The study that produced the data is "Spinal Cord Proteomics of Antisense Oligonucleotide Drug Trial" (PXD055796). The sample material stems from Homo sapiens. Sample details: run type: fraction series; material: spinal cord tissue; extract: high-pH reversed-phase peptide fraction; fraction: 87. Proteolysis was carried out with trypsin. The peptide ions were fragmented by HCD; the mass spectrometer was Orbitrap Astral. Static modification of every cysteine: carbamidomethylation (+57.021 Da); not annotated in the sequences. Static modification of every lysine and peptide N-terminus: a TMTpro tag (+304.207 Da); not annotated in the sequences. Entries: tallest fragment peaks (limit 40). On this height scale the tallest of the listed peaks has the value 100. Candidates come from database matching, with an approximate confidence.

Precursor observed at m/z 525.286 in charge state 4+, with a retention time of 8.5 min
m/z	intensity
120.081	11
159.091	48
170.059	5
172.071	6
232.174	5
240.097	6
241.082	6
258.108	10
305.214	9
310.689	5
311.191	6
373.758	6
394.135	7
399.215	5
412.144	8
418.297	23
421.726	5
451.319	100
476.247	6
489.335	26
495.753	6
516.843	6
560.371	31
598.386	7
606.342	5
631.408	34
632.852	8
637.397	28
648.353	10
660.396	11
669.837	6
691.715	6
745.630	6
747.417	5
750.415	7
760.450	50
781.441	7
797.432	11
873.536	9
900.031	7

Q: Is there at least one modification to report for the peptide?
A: No, none to report.

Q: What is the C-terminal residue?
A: Lysine, i.e. K.

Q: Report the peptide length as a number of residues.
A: Its length is 13 residues.

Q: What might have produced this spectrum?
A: LAAAELQENGCWK - high

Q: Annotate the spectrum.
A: Imm-W at 159.091, int. NG at 172.071, int. QE-H2O at 240.097, int. QE at 258.108, tag ion at 305.214, y2-NH3++ at 310.689, y3++ at 399.215, b1 at 418.297, y1 at 451.319, b2 at 489.335, b3 at 560.371, b4 at 631.408, y2 at 637.397, y8++ at 669.837, b5 at 760.450, y3 at 797.432, b6 at 873.536

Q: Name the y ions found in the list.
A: y1, y2, y3 and y8.

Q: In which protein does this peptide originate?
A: Glucose 1,6-bisphosphate synthase (PGM2L1, Q6PCE3), residues 338 to 350.

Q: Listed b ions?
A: b1, b2, b3, b4, b5 and b6.